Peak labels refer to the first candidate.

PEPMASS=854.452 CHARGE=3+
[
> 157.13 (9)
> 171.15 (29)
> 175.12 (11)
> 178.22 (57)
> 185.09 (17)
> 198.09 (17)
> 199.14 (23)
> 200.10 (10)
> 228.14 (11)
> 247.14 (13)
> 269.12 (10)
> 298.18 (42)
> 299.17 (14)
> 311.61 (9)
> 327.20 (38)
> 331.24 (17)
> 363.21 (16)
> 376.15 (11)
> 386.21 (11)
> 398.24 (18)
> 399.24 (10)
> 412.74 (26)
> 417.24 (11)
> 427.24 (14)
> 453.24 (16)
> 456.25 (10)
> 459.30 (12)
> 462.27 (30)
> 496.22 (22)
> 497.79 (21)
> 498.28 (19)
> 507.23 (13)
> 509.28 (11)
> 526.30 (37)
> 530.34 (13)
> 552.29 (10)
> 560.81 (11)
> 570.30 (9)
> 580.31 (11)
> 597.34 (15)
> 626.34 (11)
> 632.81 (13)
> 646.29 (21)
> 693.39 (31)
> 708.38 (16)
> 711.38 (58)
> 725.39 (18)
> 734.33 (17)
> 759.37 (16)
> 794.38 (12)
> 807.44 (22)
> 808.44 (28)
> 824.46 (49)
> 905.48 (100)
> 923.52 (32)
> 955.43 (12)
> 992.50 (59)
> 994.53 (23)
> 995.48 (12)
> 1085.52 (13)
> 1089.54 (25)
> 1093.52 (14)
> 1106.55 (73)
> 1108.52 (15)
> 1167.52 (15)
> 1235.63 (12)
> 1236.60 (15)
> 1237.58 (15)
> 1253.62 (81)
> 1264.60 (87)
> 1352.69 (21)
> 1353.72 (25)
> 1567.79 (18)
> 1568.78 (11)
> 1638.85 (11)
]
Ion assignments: y3+ +AIK = 331.24; y4+ +Q = 459.30; y5+ +A = 530.34; y6+ +Y = 693.39; y8+ +PD = 905.48; y8++ = 453.24; y9+ +S = 992.50; y10+ +N = 1106.55; y11+ +F = 1253.62; y12+ +V = 1352.69; y15+ +GSA = 1567.79; b2+ +VV = 199.14; b3+ +Q = 327.20; b4+ +A = 398.24; b6+ +GA = 526.30; b8+ +NA = 711.38; b9+ +L = 824.46; b10+ +V = 923.52; y10-NH3+ = 1089.54; y11-H2O+ = 1235.63; y11-NH3+ = 1236.60; b6-NH3+ = 509.28; b9-NH3+ = 807.44; b18-H2O+ = 1638.85; a2+ = 171.15; int(SP) = 185.09; int(QA) = 200.10; int(VQ) = 228.14; int(VF) = 247.14; int(VQA) = 299.17; int(PDY) = 376.15; int(PDYAQA) = 646.29
Assignment: VVQAGANALVAGSAVFNSPDYAQAIK
Assignment confidence: 0.95
Modified residues: none
Cleavages seen: 17 of 25
Protein: Uncharacterized protein (I4F81_005787, A0ACC3BZE2)
Protein positions: 238-263
Neutral mass: 2560.334 Da

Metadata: The sample analysed here came from Pyropia haitanensis. Recorded for this sample: material: thalli; treatment: hydrated (control). The protease here was trypsin. The mass spectrometer used was Orbitrap Fusion Lumos, with HCD as the fragmentation method.